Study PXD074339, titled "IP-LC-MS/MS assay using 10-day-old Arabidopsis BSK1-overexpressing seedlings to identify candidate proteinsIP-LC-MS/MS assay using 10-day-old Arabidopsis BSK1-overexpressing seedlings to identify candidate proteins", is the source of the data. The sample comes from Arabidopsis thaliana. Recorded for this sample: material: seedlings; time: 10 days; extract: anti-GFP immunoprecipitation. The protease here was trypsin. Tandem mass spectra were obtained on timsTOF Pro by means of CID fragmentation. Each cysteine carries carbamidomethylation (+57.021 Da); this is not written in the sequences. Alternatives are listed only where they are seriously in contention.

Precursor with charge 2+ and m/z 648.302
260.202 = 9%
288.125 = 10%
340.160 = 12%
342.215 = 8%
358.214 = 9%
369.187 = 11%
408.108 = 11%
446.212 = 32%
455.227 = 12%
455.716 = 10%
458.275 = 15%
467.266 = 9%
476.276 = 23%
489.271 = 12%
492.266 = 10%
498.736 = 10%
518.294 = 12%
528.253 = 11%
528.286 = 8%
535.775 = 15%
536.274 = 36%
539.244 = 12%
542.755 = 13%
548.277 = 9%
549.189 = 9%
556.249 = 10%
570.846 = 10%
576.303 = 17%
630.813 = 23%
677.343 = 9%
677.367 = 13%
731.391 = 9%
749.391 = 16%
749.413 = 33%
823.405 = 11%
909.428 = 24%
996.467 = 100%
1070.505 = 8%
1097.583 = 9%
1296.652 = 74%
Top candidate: EAVSCCIDTIK (secure, 99%)
Mods: only the fixed ones | Share of listed intensity explained: 42% | Bonds covered: 6 of 10 | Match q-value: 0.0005
Peak assignments:
260.202 = 9% <y2>
288.125 = 10% <?>
340.160 = 12% <?>
342.215 = 8% <?>
358.214 = 9% <?>
369.187 = 11% <b4-H2O>
408.108 = 11% <internal SCC>
446.212 = 32% <y7-H2O^2>
455.227 = 12% <y7^2>
455.716 = 10% <?>
458.275 = 15% <y4-H2O>
467.266 = 9% <?>
476.276 = 23% <y4>
489.271 = 12% <?>
492.266 = 10% <?>
498.736 = 10% <y8^2>
518.294 = 12% <?>
528.253 = 11% <?>
528.286 = 8% <?>
535.775 = 15% <?>
536.274 = 36% <?>
539.244 = 12% <?>
542.755 = 13% <?>
548.277 = 9% <y9^2>
549.189 = 9% <internal CCID>
556.249 = 10% <?>
570.846 = 10% <?>
576.303 = 17% <?>
630.813 = 23% <?>
677.343 = 9% <?>
677.367 = 13% <?>
731.391 = 9% <y6-H2O>
749.391 = 16% <y6>
749.413 = 33% <?>
823.405 = 11% <?>
909.428 = 24% <y7>
996.467 = 100% <y8>
1070.505 = 8% <?>
1097.583 = 9% <?>
1296.652 = 74% <?>